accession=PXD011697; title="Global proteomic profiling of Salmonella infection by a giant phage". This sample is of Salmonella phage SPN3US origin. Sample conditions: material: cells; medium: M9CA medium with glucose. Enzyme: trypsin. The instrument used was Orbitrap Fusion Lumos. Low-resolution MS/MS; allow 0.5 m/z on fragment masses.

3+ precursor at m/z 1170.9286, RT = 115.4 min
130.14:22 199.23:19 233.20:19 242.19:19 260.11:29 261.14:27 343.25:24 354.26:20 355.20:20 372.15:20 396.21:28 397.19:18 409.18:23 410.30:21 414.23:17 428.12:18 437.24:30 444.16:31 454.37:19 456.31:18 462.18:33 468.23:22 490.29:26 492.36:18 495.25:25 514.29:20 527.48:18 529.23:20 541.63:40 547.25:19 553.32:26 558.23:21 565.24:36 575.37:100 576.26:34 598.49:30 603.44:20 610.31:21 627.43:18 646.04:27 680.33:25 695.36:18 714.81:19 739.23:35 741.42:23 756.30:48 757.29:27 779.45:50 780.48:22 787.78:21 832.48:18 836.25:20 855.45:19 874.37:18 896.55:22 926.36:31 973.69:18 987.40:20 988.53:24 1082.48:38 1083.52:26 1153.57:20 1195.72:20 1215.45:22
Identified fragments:
779.45	b7
541.63	b10++
1082.48	b10
565.24	b5
926.36	b8
437.24	b4
598.49	b11++
260.11	y2
490.29	y4
1083.52	b10 iso1
680.33	b6
409.18	a4
1215.45	y22++
780.48	b7 iso1
603.44	y5
1195.72	b11
372.15	y3-NH3
242.19	y2-H2O
547.25	b5-H2O
492.36	b9++
832.48	b15++
Sequence: ALDHQDVFGVLLQQVGTTGEIHDYSALITELK 0.90
PTMs: none
Formula: C157H248N40O51
Calculated monoisotopic mass: 3509.8042 Da
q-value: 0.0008
Precursor neutral mass: 3509.764 Da
Residues the ladder does not order: A1-H4, L12-V15, G16-L27, T29-E30, L31-K32